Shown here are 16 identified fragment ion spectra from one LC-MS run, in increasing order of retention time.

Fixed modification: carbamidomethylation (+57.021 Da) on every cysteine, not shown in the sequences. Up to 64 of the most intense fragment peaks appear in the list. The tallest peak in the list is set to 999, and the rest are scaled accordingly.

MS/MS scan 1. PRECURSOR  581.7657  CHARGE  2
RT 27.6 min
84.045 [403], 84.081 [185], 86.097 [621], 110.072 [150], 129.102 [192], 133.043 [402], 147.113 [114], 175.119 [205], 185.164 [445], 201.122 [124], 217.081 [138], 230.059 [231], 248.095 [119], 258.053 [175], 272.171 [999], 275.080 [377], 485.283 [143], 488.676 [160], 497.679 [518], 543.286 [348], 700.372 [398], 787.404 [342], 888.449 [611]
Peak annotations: y1 at 175.12, y2 at 272.17, y4 at 485.28, y6 at 700.37, y7 at 787.40, y8 at 888.45, b2 at 275.08, b2-17 at 258.05, a1 at 133.04, immonium Q-17 at 84.05
Putative peptide: CNTSSQNVPR, 0.99
Modified residues: only the fixed ones
Calculated monoisotopic mass: 1161.5197 Da
Matched intensity: 55%

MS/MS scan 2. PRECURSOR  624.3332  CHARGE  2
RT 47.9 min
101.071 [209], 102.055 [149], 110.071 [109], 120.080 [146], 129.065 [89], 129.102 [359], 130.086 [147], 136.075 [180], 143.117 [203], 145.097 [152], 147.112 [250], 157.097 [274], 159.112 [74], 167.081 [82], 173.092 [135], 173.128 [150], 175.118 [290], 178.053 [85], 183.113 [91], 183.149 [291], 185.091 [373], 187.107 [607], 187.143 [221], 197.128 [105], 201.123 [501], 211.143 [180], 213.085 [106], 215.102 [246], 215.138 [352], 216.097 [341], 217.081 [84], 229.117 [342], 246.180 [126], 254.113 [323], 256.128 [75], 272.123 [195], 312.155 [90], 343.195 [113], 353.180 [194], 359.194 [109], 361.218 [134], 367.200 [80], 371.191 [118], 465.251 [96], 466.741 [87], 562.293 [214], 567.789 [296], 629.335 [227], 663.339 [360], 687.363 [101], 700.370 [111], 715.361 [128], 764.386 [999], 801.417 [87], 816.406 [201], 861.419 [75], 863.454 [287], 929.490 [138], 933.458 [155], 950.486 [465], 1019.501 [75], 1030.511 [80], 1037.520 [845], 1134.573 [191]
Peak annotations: y1 at 175.12, y5 at 562.29, y6 at 663.34, y7 at 764.39, y8 at 863.45, y9 at 950.49, y10 at 1037.52, y11 at 1134.57, y11(2+) at 567.79, b2 at 211.14, y9-17 at 933.46, y9-18(2+) at 466.74, y10-18 at 1019.50, b4-18 at 367.20, a2 at 183.15, PSS-18 internal at 254.11, PSS internal at 272.12, PSSV internal at 371.19
Putative peptide: IPSSVTTSSNVR, 0.99
Modified residues: none
Calculated monoisotopic mass: 1246.6517 Da
Matched intensity: 40%

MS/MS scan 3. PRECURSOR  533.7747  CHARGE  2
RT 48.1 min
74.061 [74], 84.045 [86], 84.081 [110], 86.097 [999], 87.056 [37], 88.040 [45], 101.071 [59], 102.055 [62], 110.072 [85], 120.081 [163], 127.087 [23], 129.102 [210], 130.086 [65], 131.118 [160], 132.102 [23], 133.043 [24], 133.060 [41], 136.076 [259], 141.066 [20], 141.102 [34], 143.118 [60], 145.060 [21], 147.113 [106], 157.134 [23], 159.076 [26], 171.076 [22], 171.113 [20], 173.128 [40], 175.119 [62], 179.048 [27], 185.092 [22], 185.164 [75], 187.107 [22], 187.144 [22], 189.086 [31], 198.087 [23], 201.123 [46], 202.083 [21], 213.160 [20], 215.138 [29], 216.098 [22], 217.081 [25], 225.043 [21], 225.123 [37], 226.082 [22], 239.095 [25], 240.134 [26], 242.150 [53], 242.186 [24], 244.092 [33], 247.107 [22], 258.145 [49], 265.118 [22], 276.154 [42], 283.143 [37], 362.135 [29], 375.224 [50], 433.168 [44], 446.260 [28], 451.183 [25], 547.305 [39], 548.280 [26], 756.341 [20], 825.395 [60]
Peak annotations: y1 at 147.11, y2 at 276.15, y3 at 375.22, y4 at 446.26, y5 at 547.31, y7 at 825.40, b2 at 242.15, y1-18 at 129.10, y1-17 at 130.09, y2-18 at 258.15, b2-17 at 225.12, AV-28 internal at 143.12, AV internal at 171.11, QD-28 internal at 216.10, QD internal at 244.09, YT-18 internal at 247.11, YT internal at 265.12, DYTA internal at 451.18, immonium T at 74.06, immonium E-18 at 84.05, immonium K-17 at 84.08, immonium L/I at 86.10, immonium D at 88.04, immonium Q at 101.07, immonium E at 102.06, immonium Y at 136.08
Putative peptide: LQDYTAVEK, 0.99
Modified residues: none
Calculated monoisotopic mass: 1065.5342 Da
Matched intensity: 65%

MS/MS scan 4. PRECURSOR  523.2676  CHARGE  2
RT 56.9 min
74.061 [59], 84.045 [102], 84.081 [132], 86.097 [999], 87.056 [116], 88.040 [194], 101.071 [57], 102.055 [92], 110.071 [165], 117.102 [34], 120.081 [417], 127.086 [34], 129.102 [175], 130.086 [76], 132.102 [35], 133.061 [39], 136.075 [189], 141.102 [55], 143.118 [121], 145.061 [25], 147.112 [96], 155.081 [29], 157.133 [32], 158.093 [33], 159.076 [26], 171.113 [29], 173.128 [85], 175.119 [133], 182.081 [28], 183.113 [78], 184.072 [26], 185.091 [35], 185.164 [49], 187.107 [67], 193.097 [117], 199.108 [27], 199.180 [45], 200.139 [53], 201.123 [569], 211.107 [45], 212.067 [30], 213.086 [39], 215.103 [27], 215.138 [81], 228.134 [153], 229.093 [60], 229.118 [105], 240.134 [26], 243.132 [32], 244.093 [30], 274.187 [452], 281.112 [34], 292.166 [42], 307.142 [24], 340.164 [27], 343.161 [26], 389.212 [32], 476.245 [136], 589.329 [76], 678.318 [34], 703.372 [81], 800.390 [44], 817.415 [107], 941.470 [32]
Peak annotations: y1 at 175.12, y2 at 274.19, y3 at 389.21, y4 at 476.25, y5 at 589.33, y6 at 703.37, y7 at 817.42, b2 at 229.12, b3 at 343.16, y1-17 at 158.09, y7-17 at 800.39, b2-18 at 211.11, a1 at 88.04, a2 at 201.12, DV-28 internal at 187.11, LN-28 internal at 200.14, DV internal at 215.10, LN internal at 228.13, NN internal at 229.09, immonium L/I at 86.10, immonium N at 87.06
Putative peptide: DLNNISDVR, 0.99
Modified residues: none
Calculated monoisotopic mass: 1044.5200 Da
Matched intensity: 54%

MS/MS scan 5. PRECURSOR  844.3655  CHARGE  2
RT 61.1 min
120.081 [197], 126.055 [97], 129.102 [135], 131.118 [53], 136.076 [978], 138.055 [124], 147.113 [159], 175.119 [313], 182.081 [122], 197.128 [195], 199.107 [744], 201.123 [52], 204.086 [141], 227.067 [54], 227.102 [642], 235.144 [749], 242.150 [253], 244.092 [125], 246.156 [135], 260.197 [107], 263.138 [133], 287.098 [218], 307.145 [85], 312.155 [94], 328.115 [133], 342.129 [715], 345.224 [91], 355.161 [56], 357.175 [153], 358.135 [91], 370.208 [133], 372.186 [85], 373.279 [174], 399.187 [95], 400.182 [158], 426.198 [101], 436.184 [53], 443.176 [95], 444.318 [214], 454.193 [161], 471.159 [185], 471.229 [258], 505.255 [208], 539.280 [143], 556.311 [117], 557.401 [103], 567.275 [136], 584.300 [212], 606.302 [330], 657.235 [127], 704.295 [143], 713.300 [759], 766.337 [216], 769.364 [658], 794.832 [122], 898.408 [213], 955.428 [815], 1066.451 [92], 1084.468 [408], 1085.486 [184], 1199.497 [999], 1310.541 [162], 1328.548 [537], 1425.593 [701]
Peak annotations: y1 at 175.12, y2 at 246.16, y3 at 345.22, y4 at 505.26, y5 at 606.30, y6 at 769.36, y7 at 898.41, y8 at 955.43, y9 at 1084.47, y10 at 1199.50, y11 at 1328.55, y12 at 1425.59, y12(2+) at 713.30, y13(2+) at 794.83, b2 at 263.14, y9-18 at 1066.45, y11-18 at 1310.54, y12-18(2+) at 704.30, a2 at 235.14, PE-28 internal at 199.11, PE internal at 227.10, PED internal at 342.13, PEDEGE internal at 657.24, immonium Y at 136.08
Putative peptide: VYPEDEGEYTCVAR, 0.99
Modified residues: only the fixed ones
Calculated monoisotopic mass: 1686.7196 Da
Matched intensity: 66%

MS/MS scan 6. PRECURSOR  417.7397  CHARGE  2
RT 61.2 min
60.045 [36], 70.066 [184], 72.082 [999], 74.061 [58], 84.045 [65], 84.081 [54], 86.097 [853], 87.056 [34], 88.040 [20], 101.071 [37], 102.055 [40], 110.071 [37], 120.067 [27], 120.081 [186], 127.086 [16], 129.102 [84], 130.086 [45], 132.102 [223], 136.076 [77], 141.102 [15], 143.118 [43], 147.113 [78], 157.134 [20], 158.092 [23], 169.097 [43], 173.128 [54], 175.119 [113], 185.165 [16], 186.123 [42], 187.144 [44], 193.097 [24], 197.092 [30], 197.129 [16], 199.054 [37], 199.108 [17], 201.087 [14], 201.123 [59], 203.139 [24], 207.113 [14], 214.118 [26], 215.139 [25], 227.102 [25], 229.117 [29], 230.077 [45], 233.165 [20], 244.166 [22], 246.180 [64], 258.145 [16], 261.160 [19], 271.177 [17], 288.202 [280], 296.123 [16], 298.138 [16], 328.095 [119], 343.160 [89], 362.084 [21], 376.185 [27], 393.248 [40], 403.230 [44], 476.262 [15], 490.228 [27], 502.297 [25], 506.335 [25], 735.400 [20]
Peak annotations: y1 at 147.11, y2 at 246.18, y3 at 393.25, y4 at 506.34, y6 at 735.40, b2 at 214.12, y1-18 at 129.10, y1-17 at 130.09, b2-17 at 197.09, a2 at 186.12, DL-28 internal at 201.12, DL internal at 229.12, ND internal at 230.08, LF-28 internal at 233.17, LF internal at 261.16, NDL internal at 343.16, DLF internal at 376.19, NDLF internal at 490.23, immonium V at 72.08, immonium K-17 at 84.08, immonium L/I at 86.10, immonium N at 87.06, immonium D at 88.04, immonium F at 120.08
Putative peptide: VNDLFVK, 0.99
Modified residues: none
Calculated monoisotopic mass: 833.4647 Da
Matched intensity: 60%

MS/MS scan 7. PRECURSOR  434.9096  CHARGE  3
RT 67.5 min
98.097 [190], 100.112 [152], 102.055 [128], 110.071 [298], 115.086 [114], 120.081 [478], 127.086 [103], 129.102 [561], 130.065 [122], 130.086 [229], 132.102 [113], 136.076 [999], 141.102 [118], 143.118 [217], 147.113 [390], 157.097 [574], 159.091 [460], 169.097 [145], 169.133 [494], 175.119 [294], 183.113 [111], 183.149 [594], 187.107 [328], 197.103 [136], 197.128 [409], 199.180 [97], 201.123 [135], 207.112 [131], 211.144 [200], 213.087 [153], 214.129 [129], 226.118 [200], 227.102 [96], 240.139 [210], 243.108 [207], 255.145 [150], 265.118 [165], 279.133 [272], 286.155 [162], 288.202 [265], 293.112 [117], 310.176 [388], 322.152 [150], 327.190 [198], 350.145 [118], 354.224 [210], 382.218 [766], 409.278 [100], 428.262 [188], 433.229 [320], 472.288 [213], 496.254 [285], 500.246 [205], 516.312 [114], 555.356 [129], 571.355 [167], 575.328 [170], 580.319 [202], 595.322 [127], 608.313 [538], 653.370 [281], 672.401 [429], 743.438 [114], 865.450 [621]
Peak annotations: y1 at 175.12, y2 at 288.20, y4 at 516.31, y5 at 653.37, y5(2+) at 327.19, y7 at 865.45, y7(2+) at 433.23, b2 at 157.10, a2 at 129.10, GAP internal at 226.12, PDH internal at 350.15, immonium E at 102.06, immonium H at 110.07
Putative peptide: VGAPLPDHVEIR, 0.90
Modified residues: none
Calculated monoisotopic mass: 1301.7092 Da
Matched intensity: 24%
Apparently also in the isolation window: GRPAPEVVWYK/3 at m/z 434.57, with y1 at 147.11, b2 at 214.13, y2 at 310.18, b4 at 382.22, y3 at 496.25, y4 at 595.32, b6 at 608.31

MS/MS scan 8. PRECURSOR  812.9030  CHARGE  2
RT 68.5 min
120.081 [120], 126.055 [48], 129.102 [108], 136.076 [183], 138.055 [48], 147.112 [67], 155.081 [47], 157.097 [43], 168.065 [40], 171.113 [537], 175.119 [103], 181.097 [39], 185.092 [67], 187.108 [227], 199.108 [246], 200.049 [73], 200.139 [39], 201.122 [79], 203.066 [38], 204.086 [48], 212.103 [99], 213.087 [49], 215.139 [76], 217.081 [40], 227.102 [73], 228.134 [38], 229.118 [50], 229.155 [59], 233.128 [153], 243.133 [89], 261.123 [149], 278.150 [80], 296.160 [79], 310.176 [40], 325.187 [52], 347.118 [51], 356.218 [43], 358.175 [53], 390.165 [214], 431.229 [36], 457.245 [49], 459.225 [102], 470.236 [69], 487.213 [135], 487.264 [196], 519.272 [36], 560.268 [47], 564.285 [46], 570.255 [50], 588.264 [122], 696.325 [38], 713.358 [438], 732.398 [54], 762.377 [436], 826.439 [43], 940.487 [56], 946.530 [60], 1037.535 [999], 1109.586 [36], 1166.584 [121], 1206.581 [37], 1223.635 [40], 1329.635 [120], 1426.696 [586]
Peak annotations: y1 at 175.12, y4 at 487.26, y6 at 713.36, y7 at 826.44, y8 at 940.49, y9 at 1037.54, y9(2+) at 519.27, y10 at 1166.58, y11 at 1329.64, y12 at 1426.70, y13(2+) at 762.38, b2 at 199.11, b3 at 296.16, b4 at 459.23, b5 at 588.26, y4-17 at 470.24, y6-17 at 696.33, b2-18 at 181.10, b3-18 at 278.15, b5-18 at 570.26, a2 at 171.11, a4 at 431.23, a5 at 560.27, NI-28 internal at 200.14, PN internal at 212.10, EP internal at 227.10, NI internal at 228.13, PY-28 internal at 233.13, PY internal at 261.12, PNI internal at 325.19, PPY internal at 358.18, PYE internal at 390.17, immonium Y at 136.08
Putative peptide: TPPYEPNIPEPNTR, 0.99
Modified residues: none
Calculated monoisotopic mass: 1623.7893 Da
Matched intensity: 74%

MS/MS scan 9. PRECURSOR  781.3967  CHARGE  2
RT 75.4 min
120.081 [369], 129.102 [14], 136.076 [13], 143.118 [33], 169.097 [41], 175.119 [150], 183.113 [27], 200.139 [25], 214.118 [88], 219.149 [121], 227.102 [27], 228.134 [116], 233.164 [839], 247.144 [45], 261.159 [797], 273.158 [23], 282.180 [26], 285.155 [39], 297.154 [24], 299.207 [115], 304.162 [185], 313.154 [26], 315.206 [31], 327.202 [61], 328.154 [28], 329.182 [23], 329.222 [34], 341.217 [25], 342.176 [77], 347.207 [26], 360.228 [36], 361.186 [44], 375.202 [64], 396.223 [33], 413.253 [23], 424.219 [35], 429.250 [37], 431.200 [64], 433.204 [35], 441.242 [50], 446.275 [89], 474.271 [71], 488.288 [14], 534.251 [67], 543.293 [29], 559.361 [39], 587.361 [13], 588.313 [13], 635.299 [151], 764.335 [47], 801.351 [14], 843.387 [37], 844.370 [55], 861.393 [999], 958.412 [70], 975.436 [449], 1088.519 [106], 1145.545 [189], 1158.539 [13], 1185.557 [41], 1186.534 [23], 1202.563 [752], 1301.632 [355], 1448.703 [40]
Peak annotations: y1 at 175.12, y2 at 304.16, y3 at 433.20, y4 at 534.25, y5 at 635.30, y6 at 764.34, y7 at 861.39, y7(2+) at 431.20, y8 at 975.44, y9 at 1088.52, y10 at 1145.55, y11 at 1202.56, y12 at 1301.63, y13 at 1448.70, b2 at 261.16, b3 at 360.23, b5 at 474.27, b6 at 587.36, y7-18 at 843.39, y7-17 at 844.37, y8-17 at 958.41, a2 at 233.16, a5 at 446.28, a6 at 559.36, LN-28 internal at 200.14, VGG internal at 214.12, FV-28 internal at 219.15, PE internal at 227.10, LN internal at 228.13, FV internal at 247.14, GLN internal at 285.16, VGGL internal at 327.20, GGLN internal at 342.18, FVGG internal at 361.19, immonium F at 120.08
Putative peptide: IFVGGLNPETTEER, 0.99
Modified residues: none
Calculated monoisotopic mass: 1560.7784 Da
Matched intensity: 88%

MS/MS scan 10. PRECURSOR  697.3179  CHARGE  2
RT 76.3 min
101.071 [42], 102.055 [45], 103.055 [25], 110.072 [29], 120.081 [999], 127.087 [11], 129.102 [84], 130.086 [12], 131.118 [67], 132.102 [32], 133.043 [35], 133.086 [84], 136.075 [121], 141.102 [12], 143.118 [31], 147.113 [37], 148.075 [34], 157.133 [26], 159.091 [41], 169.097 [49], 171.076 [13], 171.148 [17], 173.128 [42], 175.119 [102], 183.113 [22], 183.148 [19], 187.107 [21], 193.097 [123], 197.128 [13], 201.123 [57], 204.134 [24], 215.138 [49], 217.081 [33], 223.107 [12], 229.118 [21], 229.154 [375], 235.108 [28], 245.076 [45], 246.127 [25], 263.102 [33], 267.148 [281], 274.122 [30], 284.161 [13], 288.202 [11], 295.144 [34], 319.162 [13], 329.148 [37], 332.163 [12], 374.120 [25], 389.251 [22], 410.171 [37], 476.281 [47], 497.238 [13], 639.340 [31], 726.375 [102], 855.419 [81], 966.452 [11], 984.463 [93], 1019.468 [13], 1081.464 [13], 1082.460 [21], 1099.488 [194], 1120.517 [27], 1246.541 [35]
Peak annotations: y1 at 175.12, y2 at 288.20, y3 at 389.25, y4 at 476.28, y5 at 639.34, y6 at 726.38, y7 at 855.42, y8 at 984.46, y9 at 1099.49, b2 at 295.14, b3 at 410.17, y8-18 at 966.45, y9-17 at 1082.46, a2 at 267.15, TL-18 internal at 197.13, TL internal at 215.14, ES internal at 217.08, FD-28 internal at 235.11, DE internal at 245.08, FD internal at 263.10, DEE internal at 374.12, immonium E at 102.06, immonium F at 120.08, immonium Y at 136.08
Putative peptide: FFDEESYSTLR, 0.99
Modified residues: none
Calculated monoisotopic mass: 1392.6198 Da
Matched intensity: 60%

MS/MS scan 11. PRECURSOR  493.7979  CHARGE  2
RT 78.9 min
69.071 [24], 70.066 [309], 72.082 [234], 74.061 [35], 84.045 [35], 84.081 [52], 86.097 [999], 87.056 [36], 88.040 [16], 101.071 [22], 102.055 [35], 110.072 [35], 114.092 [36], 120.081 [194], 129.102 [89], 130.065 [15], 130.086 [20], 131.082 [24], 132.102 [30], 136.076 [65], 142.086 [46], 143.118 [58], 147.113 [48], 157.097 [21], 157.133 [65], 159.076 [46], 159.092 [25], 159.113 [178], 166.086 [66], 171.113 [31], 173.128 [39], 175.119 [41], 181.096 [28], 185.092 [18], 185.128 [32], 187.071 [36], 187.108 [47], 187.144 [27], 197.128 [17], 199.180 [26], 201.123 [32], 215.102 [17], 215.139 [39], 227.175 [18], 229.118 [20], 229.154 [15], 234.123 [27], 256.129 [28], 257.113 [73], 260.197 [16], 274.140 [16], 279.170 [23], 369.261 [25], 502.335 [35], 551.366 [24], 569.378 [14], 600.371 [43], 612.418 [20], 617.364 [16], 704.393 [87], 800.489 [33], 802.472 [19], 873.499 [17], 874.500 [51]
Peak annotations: y1 at 147.11, y2 at 260.20, y7 at 802.47, y8 at 873.50, b2 at 185.13, y1-18 at 129.10, y1-17 at 130.09, a2 at 157.13, immonium K-17 at 84.08, immonium L/I at 86.10, immonium N at 87.06, immonium D at 88.04
Putative peptide: IANSLDLLK, 0.95
Modified residues: none
Calculated monoisotopic mass: 985.5808 Da
Matched intensity: 36%

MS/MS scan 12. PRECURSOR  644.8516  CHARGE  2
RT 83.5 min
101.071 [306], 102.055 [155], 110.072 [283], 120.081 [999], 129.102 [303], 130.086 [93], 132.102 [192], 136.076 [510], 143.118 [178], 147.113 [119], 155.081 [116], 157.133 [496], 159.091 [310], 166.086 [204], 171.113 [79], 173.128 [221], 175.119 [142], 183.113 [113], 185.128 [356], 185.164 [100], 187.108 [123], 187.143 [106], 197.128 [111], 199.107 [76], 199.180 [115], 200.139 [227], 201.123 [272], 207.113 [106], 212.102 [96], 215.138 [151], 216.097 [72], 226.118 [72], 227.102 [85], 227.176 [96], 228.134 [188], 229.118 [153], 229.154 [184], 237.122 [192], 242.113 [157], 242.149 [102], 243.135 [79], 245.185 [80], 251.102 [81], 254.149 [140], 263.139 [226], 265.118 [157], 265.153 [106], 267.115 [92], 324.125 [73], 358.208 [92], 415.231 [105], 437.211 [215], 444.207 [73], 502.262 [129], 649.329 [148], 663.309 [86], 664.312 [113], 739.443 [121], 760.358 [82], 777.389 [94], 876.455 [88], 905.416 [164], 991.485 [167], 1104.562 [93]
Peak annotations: y1 at 147.11, y3 at 358.21, y4 at 415.23, y5 at 502.26, y6 at 649.33, y7 at 777.39, y8 at 876.46, y9 at 991.49, y10 at 1104.56, b2 at 185.13, y1-18 at 129.10, y1-17 at 130.09, y7-17 at 760.36, a2 at 157.13, SGP internal at 242.11, immonium Q at 101.07, immonium F at 120.08
Putative peptide: ALLDVQFSGPNK, 0.99
Modified residues: none
Calculated monoisotopic mass: 1287.6823 Da
Matched intensity: 36%

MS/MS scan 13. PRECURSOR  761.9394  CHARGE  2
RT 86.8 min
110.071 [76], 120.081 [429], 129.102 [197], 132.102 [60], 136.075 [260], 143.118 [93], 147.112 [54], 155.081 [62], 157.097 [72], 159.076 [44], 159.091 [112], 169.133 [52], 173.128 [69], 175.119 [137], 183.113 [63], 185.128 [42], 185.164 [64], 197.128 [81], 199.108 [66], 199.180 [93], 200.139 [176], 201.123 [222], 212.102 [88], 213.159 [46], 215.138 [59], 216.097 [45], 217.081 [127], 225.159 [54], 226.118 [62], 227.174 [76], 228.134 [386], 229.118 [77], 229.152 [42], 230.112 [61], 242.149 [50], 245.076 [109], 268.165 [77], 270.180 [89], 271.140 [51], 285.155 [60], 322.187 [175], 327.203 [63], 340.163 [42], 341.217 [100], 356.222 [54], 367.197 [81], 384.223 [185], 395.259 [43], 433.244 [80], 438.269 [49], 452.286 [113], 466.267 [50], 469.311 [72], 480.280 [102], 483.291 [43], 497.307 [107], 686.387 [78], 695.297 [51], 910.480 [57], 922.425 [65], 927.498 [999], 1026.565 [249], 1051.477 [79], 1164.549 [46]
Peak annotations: y1 at 175.12, y7 at 686.39, y10 at 927.50, y11 at 1026.57, b2 at 157.10, b3 at 270.18, b4 at 384.22, b5 at 497.31, y10-17 at 910.48, b4-17 at 367.20, b5-17 at 480.28, a2 at 129.10, a5 at 469.31, GGL internal at 228.13, VGQ internal at 285.16, VIN internal at 327.20, INI internal at 341.22
Putative peptide: GVINIVPGSGGLVGQR, 0.90
Modified residues: none
Calculated monoisotopic mass: 1521.8627 Da
Matched intensity: 43%
Apparently also in the isolation window: AGTQIENIEEDFR/2 at m/z 761.36, with b3 at 230.11, y2 at 322.19, y5 at 695.30, y7 at 922.43, y9 at 1164.55

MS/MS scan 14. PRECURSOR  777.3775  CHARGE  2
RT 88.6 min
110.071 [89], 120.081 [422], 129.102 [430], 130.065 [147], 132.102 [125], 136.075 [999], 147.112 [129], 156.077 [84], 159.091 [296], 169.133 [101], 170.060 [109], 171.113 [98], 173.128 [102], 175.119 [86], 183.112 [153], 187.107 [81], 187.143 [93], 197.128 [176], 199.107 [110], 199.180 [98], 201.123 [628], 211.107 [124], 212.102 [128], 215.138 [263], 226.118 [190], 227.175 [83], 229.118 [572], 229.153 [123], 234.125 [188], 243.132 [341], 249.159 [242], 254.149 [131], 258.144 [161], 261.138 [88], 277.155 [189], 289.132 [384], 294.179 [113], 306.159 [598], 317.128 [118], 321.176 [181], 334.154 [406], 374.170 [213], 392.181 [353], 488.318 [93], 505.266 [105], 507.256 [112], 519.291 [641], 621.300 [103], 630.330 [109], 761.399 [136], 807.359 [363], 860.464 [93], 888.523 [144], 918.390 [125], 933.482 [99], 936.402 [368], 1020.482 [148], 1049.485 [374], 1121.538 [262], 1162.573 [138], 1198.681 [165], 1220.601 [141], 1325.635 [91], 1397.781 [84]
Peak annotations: y1 at 147.11, y3 at 321.18, y4 at 507.26, y5 at 621.30, y7 at 807.36, y8 at 936.40, y9 at 1049.49, y10 at 1162.57, y11 at 1325.64, b2 at 229.12, b3 at 392.18, b4 at 505.27, y1-18 at 129.10, y8-18 at 918.39, b2-18 at 211.11, b3-18 at 374.17, a2 at 201.12, immonium Y at 136.08, immonium W at 159.09
Putative peptide: EVYLLEGENWSSK, 0.99
Modified residues: none
Calculated monoisotopic mass: 1552.7409 Da
Matched intensity: 42%

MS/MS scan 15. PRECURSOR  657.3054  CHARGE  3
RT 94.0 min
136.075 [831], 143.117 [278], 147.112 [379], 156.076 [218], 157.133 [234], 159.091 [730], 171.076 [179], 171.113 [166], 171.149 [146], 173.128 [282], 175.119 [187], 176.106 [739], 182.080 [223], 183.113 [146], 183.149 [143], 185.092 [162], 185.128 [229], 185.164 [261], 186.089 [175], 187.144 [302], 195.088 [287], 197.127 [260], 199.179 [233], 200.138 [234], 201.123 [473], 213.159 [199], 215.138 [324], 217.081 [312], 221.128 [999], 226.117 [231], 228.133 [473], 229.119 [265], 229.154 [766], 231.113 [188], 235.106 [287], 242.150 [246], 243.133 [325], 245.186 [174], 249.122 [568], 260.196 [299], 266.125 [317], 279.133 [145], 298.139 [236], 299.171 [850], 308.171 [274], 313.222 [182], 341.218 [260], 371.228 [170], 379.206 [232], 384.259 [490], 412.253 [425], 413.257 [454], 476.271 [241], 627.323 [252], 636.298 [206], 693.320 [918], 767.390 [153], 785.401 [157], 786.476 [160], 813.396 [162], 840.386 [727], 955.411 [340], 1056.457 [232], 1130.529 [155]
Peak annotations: y1 at 147.11, y2 at 260.20, y4 at 476.27, y5 at 636.30, y6 at 693.32, y7 at 840.39, y8 at 955.41, y9 at 1056.46, b2 at 249.12, b6 at 627.32, b7 at 813.40, b10 at 1130.53, y3-18 at 371.23, b2-18 at 231.11, a2 at 221.13, a7 at 785.40, GHA internal at 266.13, IGH internal at 308.17, IGHA internal at 379.21, immonium W at 159.09
Putative peptide: FTIGHAWTTDFGCSEIK, 0.99
Modified residues: only the fixed ones
Calculated monoisotopic mass: 1968.9040 Da
Matched intensity: 36%

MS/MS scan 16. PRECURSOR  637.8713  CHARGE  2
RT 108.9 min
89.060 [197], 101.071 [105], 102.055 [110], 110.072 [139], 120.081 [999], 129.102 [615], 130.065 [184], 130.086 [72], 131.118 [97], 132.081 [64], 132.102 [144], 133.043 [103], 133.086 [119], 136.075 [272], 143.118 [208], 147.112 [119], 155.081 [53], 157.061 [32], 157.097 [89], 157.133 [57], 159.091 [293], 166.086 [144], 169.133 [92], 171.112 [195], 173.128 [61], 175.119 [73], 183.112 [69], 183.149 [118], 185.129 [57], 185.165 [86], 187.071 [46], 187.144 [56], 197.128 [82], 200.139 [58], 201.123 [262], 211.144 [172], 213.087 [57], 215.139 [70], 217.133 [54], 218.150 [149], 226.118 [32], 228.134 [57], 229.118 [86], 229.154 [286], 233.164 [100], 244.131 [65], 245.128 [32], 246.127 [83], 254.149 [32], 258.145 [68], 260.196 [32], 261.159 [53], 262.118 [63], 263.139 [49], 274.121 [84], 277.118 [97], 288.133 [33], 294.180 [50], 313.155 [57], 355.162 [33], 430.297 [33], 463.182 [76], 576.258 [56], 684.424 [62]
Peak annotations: y2 at 218.15, y4 at 430.30, b2 at 171.11, y2-18 at 200.14, y2-17 at 201.12, a2 at 143.12, DEFA internal at 463.18, immonium E at 102.06, immonium F at 120.08
Putative peptide: IGVDEFALLVKA, 0.90
Modified residues: none
Calculated monoisotopic mass: 1273.7282 Da
Matched intensity: 28%

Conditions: Organism of origin: Danio rerio. Conditions of this sample: material: whole larvae; time: 6 days post fertilization. The proteins were cleaved with trypsin. Note that the instrument was Q Exactive.